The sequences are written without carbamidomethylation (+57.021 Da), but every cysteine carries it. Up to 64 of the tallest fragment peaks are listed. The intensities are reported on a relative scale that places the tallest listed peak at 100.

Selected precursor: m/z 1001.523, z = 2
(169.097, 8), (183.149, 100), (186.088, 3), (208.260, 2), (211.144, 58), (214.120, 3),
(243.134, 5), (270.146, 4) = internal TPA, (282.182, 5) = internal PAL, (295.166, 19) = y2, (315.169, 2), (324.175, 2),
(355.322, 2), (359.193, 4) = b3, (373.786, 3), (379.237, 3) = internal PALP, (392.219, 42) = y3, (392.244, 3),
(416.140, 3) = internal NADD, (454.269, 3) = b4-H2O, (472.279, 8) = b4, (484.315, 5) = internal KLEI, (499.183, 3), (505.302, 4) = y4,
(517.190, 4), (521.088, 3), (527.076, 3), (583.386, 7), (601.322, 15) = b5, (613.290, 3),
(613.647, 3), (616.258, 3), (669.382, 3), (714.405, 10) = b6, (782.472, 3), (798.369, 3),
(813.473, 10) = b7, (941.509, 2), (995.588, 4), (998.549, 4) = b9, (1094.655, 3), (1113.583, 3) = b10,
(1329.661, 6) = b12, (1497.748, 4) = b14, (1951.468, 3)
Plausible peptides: {"TEKLEIVNADDTPALPIY": "99%"}
PTMs: none
Molecular formula: C90H144N20O31
Theoretical neutral mass: 2001.0306 Da
Intensity explained: 38%
Bonds covered: 11 of 17
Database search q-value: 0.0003
Precursor neutral mass: 2001.031 Da
Residues the ladder does not order: T1-K3, N8-A9, D11-T12, P13-A14, I17-Y18

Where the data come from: The sample originates from Caenorhabditis elegans. Sample details: strain: syp-4::ha(ie29); gfp::cosa-1(meIs8); genotype: HA-tagged SYP-4, GFP-tagged COSA-1; material: meiotic nuclei from germline; time: young adult (48 hours after L1); medium: peptone-enriched nematode growth medium with E. coli OP50; treatment: bait: anti-HA antibody (SYP-4::HA); extract: anti-HA immunoprecipitation, in-gel digestion. Digestion was done with chymotrypsin.